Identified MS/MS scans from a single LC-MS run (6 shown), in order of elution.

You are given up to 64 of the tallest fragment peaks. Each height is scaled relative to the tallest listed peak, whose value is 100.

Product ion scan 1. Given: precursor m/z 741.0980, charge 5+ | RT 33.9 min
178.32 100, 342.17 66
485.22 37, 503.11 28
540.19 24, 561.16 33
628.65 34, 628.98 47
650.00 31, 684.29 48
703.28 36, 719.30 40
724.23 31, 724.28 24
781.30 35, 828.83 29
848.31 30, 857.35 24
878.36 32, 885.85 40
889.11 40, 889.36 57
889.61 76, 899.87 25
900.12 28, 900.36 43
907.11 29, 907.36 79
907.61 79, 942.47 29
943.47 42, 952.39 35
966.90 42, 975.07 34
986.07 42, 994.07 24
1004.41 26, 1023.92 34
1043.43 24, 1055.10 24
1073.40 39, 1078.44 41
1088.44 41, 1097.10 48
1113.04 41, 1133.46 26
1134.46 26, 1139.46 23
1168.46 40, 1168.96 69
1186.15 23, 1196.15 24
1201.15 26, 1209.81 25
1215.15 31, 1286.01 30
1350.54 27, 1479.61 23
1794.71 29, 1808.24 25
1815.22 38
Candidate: TC[Carbamidomethyl]TC[Carbamidomethyl]SPGYEGSNC[Carbamidomethyl]ELAKNEC[Carbamidomethyl]HPERTDGC[Carbamidomethyl]QHF, probability 90%
Residues whose order the peaks leave open: T1-C4, S5-P6, Y8-E9, G10-K17, H21-P22, D26-G27, C28-Q29, H30-F31
Peak annotations: c4 at 540.19 | z11^2 at 684.29 | c6 at 724.28 | c7 at 781.30 | z13^2 at 828.83 | z7 at 848.31 | c22^3 at 857.35 | z14^2 at 885.85 | c23^3 at 900.36 | c24^3 at 952.39 | c17^2 at 966.90 | c25^3 at 986.07 | z8 at 1004.41 | c18^2 at 1023.92 | c27^3 at 1043.43 | z27^3 at 1055.10 | c9 at 1073.40 | c19^2 at 1088.44 | z9 at 1133.46 | z9+H at 1134.46 | c29^3 at 1139.46 | c20^2 at 1168.46 | c20^2+i at 1168.96

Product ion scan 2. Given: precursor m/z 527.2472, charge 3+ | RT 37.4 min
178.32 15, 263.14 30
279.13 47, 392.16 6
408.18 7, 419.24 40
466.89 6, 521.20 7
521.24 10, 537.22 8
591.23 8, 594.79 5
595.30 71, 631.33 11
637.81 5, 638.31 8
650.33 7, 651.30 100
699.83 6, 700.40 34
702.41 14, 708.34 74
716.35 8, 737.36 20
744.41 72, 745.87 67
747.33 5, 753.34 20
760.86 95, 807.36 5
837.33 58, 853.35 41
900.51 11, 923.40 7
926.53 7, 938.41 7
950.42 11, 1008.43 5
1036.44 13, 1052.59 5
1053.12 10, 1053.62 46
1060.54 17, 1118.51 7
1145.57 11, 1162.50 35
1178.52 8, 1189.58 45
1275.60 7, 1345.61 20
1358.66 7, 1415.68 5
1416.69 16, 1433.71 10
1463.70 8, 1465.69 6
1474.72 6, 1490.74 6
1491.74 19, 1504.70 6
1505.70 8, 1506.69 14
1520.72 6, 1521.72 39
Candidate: KC[Carbamidomethyl]IDPIRC[Carbamidomethyl]EEPY, probability 99%
Residues whose order the peaks leave open: K1-I3, D4-P5
Peak annotations: y2 at 279.13 | z3 at 392.16 | y3 at 408.18 | c3 at 419.24 | z4 at 521.20 | parent-H2O^3 at 521.24 | y4 at 537.22 | c9^2 at 595.30 | c5 at 631.33 | b10^2 at 651.30 | b11^2 at 699.83 | c11^2 at 708.34 | c6 at 744.41 | z6 at 837.33 | y6 at 853.35 | c7 at 900.51 | z7 at 950.42 | c8 at 1060.54 | z9 at 1162.50 | y9 at 1178.52 | c9 at 1189.58 | c11 at 1415.68

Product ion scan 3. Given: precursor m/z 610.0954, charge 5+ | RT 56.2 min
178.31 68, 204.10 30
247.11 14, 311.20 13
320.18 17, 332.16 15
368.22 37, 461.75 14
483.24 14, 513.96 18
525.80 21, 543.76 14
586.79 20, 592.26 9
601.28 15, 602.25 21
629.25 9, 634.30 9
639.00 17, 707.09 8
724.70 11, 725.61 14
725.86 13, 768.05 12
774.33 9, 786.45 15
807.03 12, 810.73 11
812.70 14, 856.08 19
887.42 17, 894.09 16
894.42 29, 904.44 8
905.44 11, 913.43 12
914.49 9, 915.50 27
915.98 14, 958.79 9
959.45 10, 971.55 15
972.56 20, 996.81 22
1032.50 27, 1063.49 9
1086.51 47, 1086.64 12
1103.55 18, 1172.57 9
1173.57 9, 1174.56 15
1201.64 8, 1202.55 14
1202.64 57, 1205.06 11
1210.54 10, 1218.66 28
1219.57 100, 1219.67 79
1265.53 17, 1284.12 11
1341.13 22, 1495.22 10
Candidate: RHGDRSPVKTYPKDPYQEEEWPQGF, probability 90%
Residues whose order the peaks leave open: S6-V8, T10-K13, D14-Y16, Q17-E18, W21-F25
Peak annotations: c2 at 311.20 | c5^2 at 320.18 | c3 at 368.22 | c8^2 at 461.75 | c4 at 483.24 | c13^3 at 513.96 | c9^2 at 525.80 | y5 at 634.30 | c16^3 at 639.00 | c18^3 at 724.70 | c20^3 at 810.73 | z22^3 at 894.09 | z22^3+i at 894.42 | z24^3 at 958.79 | z17^2 at 1063.49 | z20^2 at 1205.06

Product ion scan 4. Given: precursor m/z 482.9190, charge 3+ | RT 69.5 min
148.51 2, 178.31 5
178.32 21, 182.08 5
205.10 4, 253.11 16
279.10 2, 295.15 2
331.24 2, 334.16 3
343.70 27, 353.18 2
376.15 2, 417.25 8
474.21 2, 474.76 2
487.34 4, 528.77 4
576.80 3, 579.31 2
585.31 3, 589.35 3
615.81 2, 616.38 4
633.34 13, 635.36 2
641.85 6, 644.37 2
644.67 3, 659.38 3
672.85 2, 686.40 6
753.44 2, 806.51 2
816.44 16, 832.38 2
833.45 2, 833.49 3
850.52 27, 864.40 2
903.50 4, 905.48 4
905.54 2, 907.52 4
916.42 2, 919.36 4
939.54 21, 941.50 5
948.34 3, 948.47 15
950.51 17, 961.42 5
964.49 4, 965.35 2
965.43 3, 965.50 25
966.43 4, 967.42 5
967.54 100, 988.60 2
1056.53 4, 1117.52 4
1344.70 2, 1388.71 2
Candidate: SIIREHMGDILY, probability 90%
Residues whose order the peaks leave open: S1-I2, M7-G8
Peak annotations: y1 at 182.08 | c3 at 331.24 | c4 at 487.34 | c9^2 at 528.77 | b10^2 at 576.80 | c10^2 at 585.31 | z10^2 at 615.81 | c5 at 616.38 | b11^2 at 633.34 | c11^2 at 641.85 | c6 at 753.44 | z7 at 832.38 | c8 at 941.50 | z8 at 961.42 | c9 at 1056.53 | z9 at 1117.52 | z11+H at 1344.70

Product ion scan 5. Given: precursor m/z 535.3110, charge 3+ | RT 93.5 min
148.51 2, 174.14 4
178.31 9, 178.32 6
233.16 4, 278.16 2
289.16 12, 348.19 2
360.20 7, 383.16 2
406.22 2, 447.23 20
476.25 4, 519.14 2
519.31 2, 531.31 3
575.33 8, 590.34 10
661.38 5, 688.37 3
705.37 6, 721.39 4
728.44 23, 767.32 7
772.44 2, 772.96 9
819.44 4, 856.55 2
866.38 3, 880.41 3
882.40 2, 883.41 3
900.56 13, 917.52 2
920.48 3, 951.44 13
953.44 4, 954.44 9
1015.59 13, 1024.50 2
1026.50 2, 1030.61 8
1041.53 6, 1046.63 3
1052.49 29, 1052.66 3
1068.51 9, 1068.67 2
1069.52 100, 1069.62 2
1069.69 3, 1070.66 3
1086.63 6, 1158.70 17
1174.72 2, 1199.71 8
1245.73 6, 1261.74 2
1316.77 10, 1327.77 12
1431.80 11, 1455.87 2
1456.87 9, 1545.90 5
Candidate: RDASKILVDALQKF, probability 99%
Residues whose order the peaks leave open: L7-V8
Peak annotations: c1 at 174.14 | z2 at 278.16 | c2 at 289.16 | c3 at 360.20 | z3 at 406.22 | c4 at 447.23 | z4 at 519.31 | c5 at 575.33 | z5 at 590.34 | z6 at 705.37 | y6 at 721.39 | c13^2 at 728.44 | c8 at 900.56 | z8 at 917.52 | c9 at 1015.59 | z9 at 1030.61 | y9 at 1046.63 | c10 at 1086.63 | z10 at 1158.70 | y10 at 1174.72 | c11 at 1199.71 | z11 at 1245.73 | y11 at 1261.74 | z12 at 1316.77 | c12 at 1327.77 | z13 at 1431.80 | c13 at 1455.87

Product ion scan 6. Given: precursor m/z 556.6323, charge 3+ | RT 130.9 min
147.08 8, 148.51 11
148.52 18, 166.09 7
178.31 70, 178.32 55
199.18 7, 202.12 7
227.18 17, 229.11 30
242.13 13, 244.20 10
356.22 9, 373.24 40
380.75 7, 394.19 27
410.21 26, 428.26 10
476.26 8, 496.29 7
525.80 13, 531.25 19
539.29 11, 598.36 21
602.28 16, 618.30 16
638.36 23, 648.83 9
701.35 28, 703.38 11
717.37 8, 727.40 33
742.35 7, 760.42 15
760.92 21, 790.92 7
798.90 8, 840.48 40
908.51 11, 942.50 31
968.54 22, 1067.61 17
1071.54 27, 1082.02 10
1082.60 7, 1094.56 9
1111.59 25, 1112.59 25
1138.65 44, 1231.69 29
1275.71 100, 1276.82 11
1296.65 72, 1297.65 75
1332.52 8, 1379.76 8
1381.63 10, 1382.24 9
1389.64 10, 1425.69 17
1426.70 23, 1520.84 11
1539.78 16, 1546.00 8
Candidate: LLEQPEIQVAHFPF, probability 99%
Residues whose order the peaks leave open: Q4-P5
Peak annotations: y1 at 166.09 | a2 at 199.18 | b2 at 227.18 | c2 at 244.20 | b3 at 356.22 | c3 at 373.24 | z3 at 394.19 | y3 at 410.21 | z4 at 531.25 | c5 at 598.36 | z5 at 602.28 | y5 at 618.30 | c11^2 at 638.36 | z11^2 at 648.83 | z6 at 701.35 | b12^2 at 703.38 | y6 at 717.37 | c6 at 727.40 | c13^2 at 760.42 | c13^2+i at 760.92 | c7 at 840.48 | z8 at 942.50 | c8 at 968.54 | c9 at 1067.61 | z9 at 1071.54 | c10 at 1138.65 | c11 at 1275.71 | z11 at 1296.65 | z11+H at 1297.65 | z12 at 1425.69 | z12+H at 1426.70 | z13+H at 1539.78

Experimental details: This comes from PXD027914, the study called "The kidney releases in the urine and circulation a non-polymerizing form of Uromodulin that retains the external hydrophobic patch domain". The specimen is from Homo sapiens. Conditions of this sample: method: Orbitrap Fusion Lumos, chymotrypsin digest, EThcD. The sample was digested using chymotrypsin. The fragments were produced by EThcD.